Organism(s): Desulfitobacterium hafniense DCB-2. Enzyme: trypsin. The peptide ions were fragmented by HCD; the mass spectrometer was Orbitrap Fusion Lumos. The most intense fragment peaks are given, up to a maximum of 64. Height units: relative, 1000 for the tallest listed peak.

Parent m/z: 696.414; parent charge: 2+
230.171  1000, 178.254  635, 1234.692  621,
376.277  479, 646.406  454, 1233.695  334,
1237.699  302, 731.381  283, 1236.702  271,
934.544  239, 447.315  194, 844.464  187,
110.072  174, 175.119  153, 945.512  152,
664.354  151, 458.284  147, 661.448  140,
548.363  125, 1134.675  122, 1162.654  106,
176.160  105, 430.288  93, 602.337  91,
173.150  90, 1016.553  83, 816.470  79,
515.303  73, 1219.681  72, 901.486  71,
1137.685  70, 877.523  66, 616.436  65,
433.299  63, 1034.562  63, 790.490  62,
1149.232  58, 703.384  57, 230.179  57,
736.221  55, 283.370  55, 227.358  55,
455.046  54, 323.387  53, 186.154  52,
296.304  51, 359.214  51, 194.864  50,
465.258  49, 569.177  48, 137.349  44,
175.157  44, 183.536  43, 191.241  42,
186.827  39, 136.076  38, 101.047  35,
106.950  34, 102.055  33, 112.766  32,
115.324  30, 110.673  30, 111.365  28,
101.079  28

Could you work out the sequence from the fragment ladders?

Precursor: m/z 696.414; charge: 2+; neutral mass: 1390.813 Da.

y series, read from the C-terminus, starting from water plus a proton (19.018):
y1 376.277: +357.259 = K(+229.16)
y2 447.315: +71.038 = A
y3 548.363: +101.048 = T
y4 661.448: +113.085 = L/I
y5 790.490: +129.042 = E
y6 877.523: +87.033 = S
y7 934.544: +57.021 = G
Step from the last y ion to MH+: 457.28 = a gap that may be D + L/I, or E + V, after taking off the terminal +229.16 (this step gives no order)

The b ions, taken from the N-terminus, build up from a proton (1.007):
b(n) 458.284: +457.277 = a gap that may be D + L/I, or E + V, after taking off the terminal +229.16 (this step gives no order)
b(n) 515.303: +57.019 = G
b(n) 602.337: +87.034 = S
b(n) 731.381: +129.044 = E
b(n) 844.464: +113.083 = L/I
b(n) 945.512: +101.048 = T
b(n) 1016.553: +71.041 = A
What remains between the final b ion and the whole peptide (MH+, less water)? 357.26 = K(+229.16)

Reading, N- to C-terminus: <457.277>GSELTAK(tmt) (unresolved stretches are given as masses). Any L could be I.

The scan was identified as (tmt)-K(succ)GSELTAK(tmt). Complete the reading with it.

457.277: (tmt)-K(succ), 457.274 by calculation
Peptide mass: 1390.807 Da (calculated).

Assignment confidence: 0.90
Annotation:
376.28 y1
447.32 y2
548.36 y3
661.45 y4
790.49 y5
877.52 y6
934.54 y7
458.28 b1
515.30 b2
602.34 b3
731.38 b4
844.46 b5
945.51 b6
1016.55 b7
430.29 a1
703.38 a4
816.47 a5
102.06 immonium E
230.17 cleaved tag